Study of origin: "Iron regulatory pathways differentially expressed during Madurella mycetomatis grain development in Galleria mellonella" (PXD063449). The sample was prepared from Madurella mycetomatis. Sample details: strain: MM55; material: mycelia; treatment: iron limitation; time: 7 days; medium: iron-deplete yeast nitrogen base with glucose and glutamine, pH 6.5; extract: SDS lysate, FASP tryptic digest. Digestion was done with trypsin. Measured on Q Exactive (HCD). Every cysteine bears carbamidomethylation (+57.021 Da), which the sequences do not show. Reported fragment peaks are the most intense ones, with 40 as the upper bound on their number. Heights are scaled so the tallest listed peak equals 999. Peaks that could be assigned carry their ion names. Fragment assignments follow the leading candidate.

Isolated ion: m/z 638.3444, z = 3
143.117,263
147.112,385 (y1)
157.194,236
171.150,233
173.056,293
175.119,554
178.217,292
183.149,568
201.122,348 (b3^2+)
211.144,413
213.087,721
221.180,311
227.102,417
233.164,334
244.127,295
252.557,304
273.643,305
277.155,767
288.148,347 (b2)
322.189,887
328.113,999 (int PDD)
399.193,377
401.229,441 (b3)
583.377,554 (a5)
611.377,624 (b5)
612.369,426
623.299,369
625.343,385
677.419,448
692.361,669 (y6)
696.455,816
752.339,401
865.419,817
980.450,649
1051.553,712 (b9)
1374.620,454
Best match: MRLPLLPDDVAPETFAK
Match confidence: probable, 90%
Theoretical neutral mass: 1912.0128 Da | Mass error: -0.8 ppm | Bonds covered: 6 of 16 | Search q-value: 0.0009 | Protein match: cysteine--tRNA ligase (MMYC01_204972, A0A175VYJ3) | Protein's organism: Madurella mycetomatis | Measured neutral mass: 1912.011 Da